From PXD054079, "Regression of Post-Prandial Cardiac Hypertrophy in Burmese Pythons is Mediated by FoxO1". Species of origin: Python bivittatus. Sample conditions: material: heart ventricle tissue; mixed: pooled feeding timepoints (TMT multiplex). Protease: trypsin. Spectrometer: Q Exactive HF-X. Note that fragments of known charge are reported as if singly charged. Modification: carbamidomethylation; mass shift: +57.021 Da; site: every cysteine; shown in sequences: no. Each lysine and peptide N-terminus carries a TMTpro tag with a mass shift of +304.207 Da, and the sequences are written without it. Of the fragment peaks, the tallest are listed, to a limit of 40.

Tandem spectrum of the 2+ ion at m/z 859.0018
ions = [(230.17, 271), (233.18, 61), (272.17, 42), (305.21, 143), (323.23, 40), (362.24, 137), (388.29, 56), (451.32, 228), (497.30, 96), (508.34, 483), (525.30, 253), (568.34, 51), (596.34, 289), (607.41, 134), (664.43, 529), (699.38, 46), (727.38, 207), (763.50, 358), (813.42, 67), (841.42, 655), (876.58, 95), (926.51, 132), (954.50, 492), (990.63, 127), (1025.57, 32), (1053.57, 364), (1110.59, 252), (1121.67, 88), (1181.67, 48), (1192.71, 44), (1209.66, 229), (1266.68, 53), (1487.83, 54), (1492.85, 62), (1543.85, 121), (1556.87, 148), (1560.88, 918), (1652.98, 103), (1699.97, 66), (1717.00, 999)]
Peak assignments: 1717.00 precursor, 841.42 b5, 664.43 y4, 954.50 b6, 508.34 y2, 1053.57 b7, 763.50 y5, 596.34 b3, 525.30 b2, 1110.59 b8, 1209.66 b9, 451.32 y1, 727.38 b4, 305.21 whole tag, 362.24 b1, 607.41 y3, 926.51 a6, 990.63 y7, 497.30 a2, 876.58 y6, 1121.67 y8, 813.42 a5, 1266.68 b10, 568.34 a3, 1181.67 a9, 699.38 a4, 1192.71 y9, 1025.57 a7
First choice: GYAMNIVGVGK
Reliability: high
Modifications: only the fixed ones | Mass error: +0.1 ppm | Matched intensity: 77% | Bond coverage: 10 of 10 | From protein: Myomesin-3 (MYOM3, A0A9F2N3M7) | Residues: 757-767 | Neutral mass: 1715.989 Da | Order not fixed by the main ion series: none